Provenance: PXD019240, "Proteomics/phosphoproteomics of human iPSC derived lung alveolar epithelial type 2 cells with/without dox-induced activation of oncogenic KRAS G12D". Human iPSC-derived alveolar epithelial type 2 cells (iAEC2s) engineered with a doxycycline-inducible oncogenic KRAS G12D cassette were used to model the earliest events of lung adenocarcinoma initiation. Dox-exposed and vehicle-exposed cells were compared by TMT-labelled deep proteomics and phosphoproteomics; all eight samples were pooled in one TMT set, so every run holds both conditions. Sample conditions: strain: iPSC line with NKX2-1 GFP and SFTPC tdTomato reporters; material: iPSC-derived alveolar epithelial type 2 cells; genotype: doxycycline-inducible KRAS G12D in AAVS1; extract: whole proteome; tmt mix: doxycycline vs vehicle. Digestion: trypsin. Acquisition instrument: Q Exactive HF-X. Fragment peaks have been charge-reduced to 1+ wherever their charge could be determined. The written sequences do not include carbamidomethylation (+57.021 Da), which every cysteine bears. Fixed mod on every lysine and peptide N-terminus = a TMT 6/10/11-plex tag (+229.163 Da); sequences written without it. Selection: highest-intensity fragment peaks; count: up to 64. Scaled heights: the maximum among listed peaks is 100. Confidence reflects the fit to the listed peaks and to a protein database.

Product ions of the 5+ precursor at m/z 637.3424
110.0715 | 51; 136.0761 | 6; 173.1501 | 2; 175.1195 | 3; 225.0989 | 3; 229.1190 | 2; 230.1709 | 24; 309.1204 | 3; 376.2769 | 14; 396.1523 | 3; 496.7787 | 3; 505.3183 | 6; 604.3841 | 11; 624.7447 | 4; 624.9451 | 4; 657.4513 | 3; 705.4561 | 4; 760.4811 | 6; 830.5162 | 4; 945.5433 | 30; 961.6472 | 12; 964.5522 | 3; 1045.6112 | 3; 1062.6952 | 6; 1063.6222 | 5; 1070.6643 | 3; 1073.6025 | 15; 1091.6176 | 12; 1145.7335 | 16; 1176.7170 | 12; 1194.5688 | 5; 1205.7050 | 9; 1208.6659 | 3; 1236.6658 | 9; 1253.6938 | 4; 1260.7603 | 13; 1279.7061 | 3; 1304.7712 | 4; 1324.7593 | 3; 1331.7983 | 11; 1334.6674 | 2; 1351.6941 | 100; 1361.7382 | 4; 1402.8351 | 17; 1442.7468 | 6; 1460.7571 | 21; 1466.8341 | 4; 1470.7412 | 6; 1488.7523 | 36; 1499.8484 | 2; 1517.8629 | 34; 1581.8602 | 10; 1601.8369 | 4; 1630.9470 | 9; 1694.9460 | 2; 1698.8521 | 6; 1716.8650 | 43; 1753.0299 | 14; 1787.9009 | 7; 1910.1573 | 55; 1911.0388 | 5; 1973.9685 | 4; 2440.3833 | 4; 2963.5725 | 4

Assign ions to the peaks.
110.0715 [Imm-H], 136.0761 [Imm-Y], 229.1190 [internal LD], 230.1709 [intact tag], 376.2769 [y(1)], 505.3183 [y(2)], 604.3841 [y(3)], 830.5162 [b(3)], 945.5433 [b(4)], 961.6472 [y(4)], 1045.6112 [a(5)], 1062.6952 [y(5)], 1073.6025 [b(5)], 1145.7335 [y(6)-CH4SO], 1208.6659 [a(6)], 1236.6658 [b(6)], 1260.7603 [y(7)-CH4SO], 1324.7593 [y(7)], 1331.7983 [y(8)-CH4SO], 1334.6674 [b(7)-NH3], 1351.6941 [b(7)], 1402.8351 [y(9)-CH4SO], 1460.7571 [a(8)], 1466.8341 [y(9)], 1470.7412 [b(8)-H2O], 1488.7523 [b(8)], 1517.8629 [y(10)-CH4SO], 1581.8602 [y(10)], 1601.8369 [b(9)], 1630.9470 [y(11)-CH4SO], 1694.9460 [y(11)], 1698.8521 [b(10)-H2O], 1716.8650 [b(10)], 1787.9009 [b(11)], 1973.9685 [b(13)]

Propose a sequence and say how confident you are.
NKEDQYDHLDAADM[Oxidation]TKVEK
Conf.: 99%

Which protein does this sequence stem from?
Heat shock 70 kDa protein 4 (HSPA4, P34932), residues 718 to 736.